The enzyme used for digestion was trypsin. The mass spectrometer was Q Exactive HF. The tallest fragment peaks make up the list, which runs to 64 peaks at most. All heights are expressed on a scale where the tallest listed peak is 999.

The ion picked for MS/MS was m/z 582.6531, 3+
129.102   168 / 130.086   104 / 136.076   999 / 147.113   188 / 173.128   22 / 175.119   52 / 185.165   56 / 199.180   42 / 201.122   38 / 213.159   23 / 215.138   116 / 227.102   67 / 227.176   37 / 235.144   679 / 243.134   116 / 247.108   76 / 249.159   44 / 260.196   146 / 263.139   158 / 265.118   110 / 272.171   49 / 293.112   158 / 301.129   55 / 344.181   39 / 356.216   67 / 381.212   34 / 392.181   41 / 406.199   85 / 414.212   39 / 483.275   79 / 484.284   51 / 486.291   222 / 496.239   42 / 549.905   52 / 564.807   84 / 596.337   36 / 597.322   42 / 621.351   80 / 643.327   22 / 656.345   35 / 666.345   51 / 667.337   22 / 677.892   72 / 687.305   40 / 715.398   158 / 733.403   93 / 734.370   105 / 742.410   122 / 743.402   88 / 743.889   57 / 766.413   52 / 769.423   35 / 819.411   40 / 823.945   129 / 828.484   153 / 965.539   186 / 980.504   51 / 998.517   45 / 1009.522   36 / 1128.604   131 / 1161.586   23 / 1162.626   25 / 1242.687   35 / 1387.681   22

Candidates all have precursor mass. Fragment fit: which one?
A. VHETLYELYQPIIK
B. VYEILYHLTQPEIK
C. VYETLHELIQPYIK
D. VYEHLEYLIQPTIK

Option B.

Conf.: confident
Marked peaks:
129.102: y1-H2O
130.086: y1-NH3
136.076: Imm-Y
147.113: y1
199.180: int(IL-CO)
215.138: int(LT)
227.102: int(PE)
227.176: int(IL)
235.144: a2
243.134: int(EI)
260.196: y2
263.139: b2
265.118: int(YE-CO)
293.112: int(YE)
301.129: int(YH)
356.216: int(EIL)
392.181: b3
406.199: int(YEI)
414.212: int(LYH)
483.275: y8 2+
486.291: y4
564.807: y9 2+
596.337: y5-H2O
597.322: y5-NH3
621.351: y10 2+
677.892: y11 2+
715.398: y6
733.403: y12-H2O 2+
742.410: y12 2+
743.889: b12 2+
823.945: y13 2+
828.484: y7
965.539: y8
1128.604: y9